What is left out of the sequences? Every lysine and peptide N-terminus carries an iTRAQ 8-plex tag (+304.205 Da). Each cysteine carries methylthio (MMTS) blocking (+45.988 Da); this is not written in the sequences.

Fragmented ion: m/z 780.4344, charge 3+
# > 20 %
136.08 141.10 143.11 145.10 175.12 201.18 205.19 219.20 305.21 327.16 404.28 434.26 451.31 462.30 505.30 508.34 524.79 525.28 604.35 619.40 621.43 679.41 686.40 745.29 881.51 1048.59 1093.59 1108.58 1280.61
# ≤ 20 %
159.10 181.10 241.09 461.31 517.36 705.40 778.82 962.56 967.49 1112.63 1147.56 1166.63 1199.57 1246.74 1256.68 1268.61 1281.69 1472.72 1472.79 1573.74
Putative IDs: {"VGPQYQAVVPDFDPAK": "90%"}
Modified residues: only the fixed ones | Elemental formula: C94[13C]14H167N25[15N]2O30 | Precursor error: +1.3 ppm | Protein's organism: Homo sapiens | Order not fixed by the main ion series: P3-A7, P10-D11, F12-D13, P14-A15
Marked peaks: 136.08 [immonium Y], 305.21 [cleaved tag], 404.28 [b1], 451.31 [y1], 461.31 [b2], 619.40 [y3], 881.51 [y5], 1048.59 [b7], 1093.59 [y7], 1246.74 [b9], 1472.79 [y11-H2O]

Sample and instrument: Organism: Homo sapiens. Sample details: strain: Calu-3; material: cells. Proteins were digested with trypsin. Mass spectrometer: TripleTOF 5600.